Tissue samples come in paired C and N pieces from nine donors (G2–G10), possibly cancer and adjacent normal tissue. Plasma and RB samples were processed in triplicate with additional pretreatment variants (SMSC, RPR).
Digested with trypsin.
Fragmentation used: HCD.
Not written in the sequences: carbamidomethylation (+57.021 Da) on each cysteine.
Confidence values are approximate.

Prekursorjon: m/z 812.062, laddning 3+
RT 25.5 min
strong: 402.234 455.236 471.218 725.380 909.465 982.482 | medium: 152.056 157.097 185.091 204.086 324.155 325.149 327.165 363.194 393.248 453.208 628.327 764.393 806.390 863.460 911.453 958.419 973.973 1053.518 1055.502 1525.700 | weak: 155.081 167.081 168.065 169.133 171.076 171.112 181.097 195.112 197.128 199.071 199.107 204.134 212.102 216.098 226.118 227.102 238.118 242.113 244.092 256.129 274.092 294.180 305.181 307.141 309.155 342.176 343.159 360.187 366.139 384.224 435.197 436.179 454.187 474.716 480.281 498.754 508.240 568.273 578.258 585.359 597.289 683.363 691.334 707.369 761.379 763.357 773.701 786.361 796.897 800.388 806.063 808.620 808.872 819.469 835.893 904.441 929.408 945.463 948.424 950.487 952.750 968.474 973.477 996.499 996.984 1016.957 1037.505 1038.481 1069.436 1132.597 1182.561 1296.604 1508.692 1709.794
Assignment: SGPTQPPVVSSTNEGSPSPPEPTGK (confidence 98%)
Modifications: none
Chemical formula: C103H164N28O40
Neutral mass: 2433.164 Da
Fragment ions: y2 at 204.134 | y3 at 305.181 | y4 at 402.234 | y6 at 628.327 | y7 at 725.380 | y7(2+) at 363.194 | y9 at 909.465 | y9(2+) at 455.236 | y10 at 996.499 | y10(2+) at 498.754 | y11 at 1053.518 | y12 at 1182.561 | y13 at 1296.604 | y16(2+) at 786.361 | y17(2+) at 835.893 | y20(2+) at 982.482 | b3 at 242.113 | b4 at 343.159 | b5 at 471.218 | b6 at 568.273 | b8 at 764.393 | b9 at 863.460 | b10 at 950.487 | b16 at 1525.700 | b18 at 1709.794 | y4-H2O at 384.224 | y7-H2O at 707.369 | y20-H2O(2+) at 973.477 | y20-NH3(2+) at 973.973 | y21-H2O(2+) at 1037.505 | b4-H2O at 325.149 | b5-H2O at 453.208 | b5-NH3 at 454.187 | b16-NH3 at 1508.692 | p-H2O(3+) at 806.063 | p-NH3(3+) at 806.390 | int GP at 155.081 | int SP-CO at 157.097 | int SP-H2O at 167.081 | int PV-CO at 169.133 | int PT-CO at 171.112 | int PT-H2O at 181.097 | int SP at 185.091 | int PP at 195.112 | int PV at 197.128 | int PT at 199.107 | int TN at 216.098 | int QP at 226.118 | int PE at 227.102 | int GPT-H2O at 238.118 | int NE at 244.092 | int GPT at 256.129 | int PPV at 294.180 | int PTQ-H2O at 309.155 | int PPE at 324.155 | int PTQ at 327.165 | int PPVV at 393.248 | int PPVVS at 480.281 | int PSPPE at 508.240